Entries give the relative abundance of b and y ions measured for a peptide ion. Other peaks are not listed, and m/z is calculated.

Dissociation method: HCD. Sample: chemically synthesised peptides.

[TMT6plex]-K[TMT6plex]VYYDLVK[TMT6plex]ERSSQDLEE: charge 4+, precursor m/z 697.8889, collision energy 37
- 148.060,46 y1
- 277.103,6 y2
- 294.218,41 b1++
- 343.752,28 b2++
- 390.187,1 y3
- 425.284,32 b3++
- 506.815,10 b4++
- 564.329,100 b5++
- 566.358,21 b8+++
- 587.428,11 b1
- 609.373,17 b9+++
- 620.871,25 b6++
- 670.405,9 b7++
- 686.497,2 b2
- 690.417,3 b11+++
- 719.428,7 b12+++
- 762.114,3 b13+++
- 800.456,61 b14+++
- 831.449,16 y12++
- 838.151,7 b15+++
- 849.560,4 b3
- 881.165,6 b16+++
- 913.555,3 b9++
- 963.438,5 y8
- 970.494,8 y14++
- 1052.026,3 y15++
- 1101.560,4 y16++
- 1127.650,9 b5

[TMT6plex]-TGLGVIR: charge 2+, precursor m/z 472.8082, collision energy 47
- 175.119,78 y1
- 288.203,6 y2
- 331.218,14 b1
- 387.271,1 y3
- 388.239,27 b2
- 444.293,7 y4
- 501.323,29 b3
- 558.345,100 b4
- 614.398,9 y6
- 657.413,13 b5

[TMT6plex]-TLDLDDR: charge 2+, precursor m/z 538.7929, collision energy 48
- 175.119,99 y1
- 290.146,100 y2
- 331.218,24 b1
- 405.173,3 y3
- 444.302,9 b2
- 518.257,12 y4
- 559.329,41 b3
- 633.284,1 y5
- 672.413,2 b4
- 787.440,3 b5

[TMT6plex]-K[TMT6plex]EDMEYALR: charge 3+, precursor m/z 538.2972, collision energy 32
- 175.119,54 y1
- 288.203,9 y2
- 294.218,6 b1++
- 358.739,13 b2++
- 359.240,6 y3
- 416.252,100 b3++
- 481.773,9 b4++
- 522.303,19 y4
- 546.294,53 b5++
- 627.826,61 b6++
- 651.346,5 y5
- 663.344,94 b7++
- 719.886,33 b8++
- 782.387,43 y6
- 897.413,8 y7
- 1026.456,6 y8
- 1091.581,1 b5
- 1254.644,1 b6
- 1325.681,2 b7

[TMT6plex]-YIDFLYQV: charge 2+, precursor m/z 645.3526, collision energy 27
- 246.145,21 y2
- 393.234,2 b1
- 409.208,7 y3
- 506.318,3 b2
- 621.345,11 b3
- 768.413,38 b4
- 881.497,100 b5
- 1044.560,39 b6
- 1172.619,3 b7

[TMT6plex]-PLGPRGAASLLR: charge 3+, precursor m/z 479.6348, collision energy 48
- 175.119,100 y1
- 288.203,8 y2
- 327.223,6 b1
- 375.745,6 b5++
- 401.287,5 y3
- 404.256,1 b6++
- 439.774,6 b7++
- 440.307,31 b2
- 475.293,8 b8++
- 488.319,11 y4
- 497.328,49 b3
- 499.299,3 y10++
- 518.809,14 b9++
- 555.841,2 y11++
- 559.356,11 y5
- 575.351,2 b10++
- 594.381,1 b4
- 630.393,5 y6
- 631.893,2 b11++
- 687.415,20 y7
- 949.578,2 b8
- 1036.610,2 b9

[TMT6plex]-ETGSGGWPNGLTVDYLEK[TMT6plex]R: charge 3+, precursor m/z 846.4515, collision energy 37
- 175.119,28 y1
- 266.692,47 y2++
- 331.213,22 y3++
- 359.213,39 b1
- 387.755,4 y4++
- 460.260,15 b2
- 469.287,100 y5++
- 517.282,10 b3
- 526.801,3 y6++
- 532.377,21 y2
- 576.335,9 y7++
- 604.314,13 b4
- 626.859,10 y8++
- 661.335,13 b5
- 683.401,5 y9++
- 711.911,14 y10++
- 718.357,82 b6
- 768.933,2 y11++
- 774.503,5 y4
- 817.459,46 y12++
- 904.436,81 b7
- 910.499,3 y13++
- 937.567,29 y5
- 967.520,4 y15++
- 1011.036,2 y16++
- 1039.547,2 y17++
- 1052.594,18 y6
- 1090.071,7 y18++
- 1115.532,4 b9
- 1151.662,10 y7
- 1172.553,5 b10
- 1182.118,9 b18++
- 1252.710,14 y8
- 1365.794,3 y9
- 1422.815,5 y10
- 1536.858,4 y11
- 1600.781,3 b14
- 1633.911,6 y12

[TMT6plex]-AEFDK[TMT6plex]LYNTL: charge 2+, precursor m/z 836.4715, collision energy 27
- 233.150,2 y2
- 301.207,18 b1
- 430.250,23 b2
- 510.256,3 y4
- 525.305,13 b5++
- 577.318,6 b3
- 581.847,40 b6++
- 663.379,70 b7++
- 692.345,73 b4
- 720.400,100 b8++
- 770.924,92 b9++
- 980.598,50 y6
- 1049.603,3 b5
- 1095.625,6 y7
- 1162.687,4 b6
- 1325.751,4 b7
- 1371.736,6 y9

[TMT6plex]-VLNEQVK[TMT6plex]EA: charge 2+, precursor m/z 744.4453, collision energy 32
- 329.239,96 b1
- 442.323,48 b2
- 556.366,20 b3
- 576.355,42 y3
- 635.400,68 b7++
- 675.424,24 y4
- 685.408,32 b4
- 699.922,100 b8++
- 803.482,26 y5
- 813.467,25 b5
- 912.535,23 b6
- 932.525,17 y6
- 1046.568,40 y7
- 1159.652,57 y8

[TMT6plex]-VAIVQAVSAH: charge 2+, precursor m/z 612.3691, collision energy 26
- 156.077,100 y1
- 227.114,14 y2
- 314.146,25 y3
- 329.239,4 b1
- 400.276,5 b2
- 413.214,7 y4
- 513.360,14 b3
- 740.487,19 b5
- 811.524,29 b6
- 895.500,4 y9
- 910.592,38 b7
- 997.624,26 b8
- 1068.661,41 b9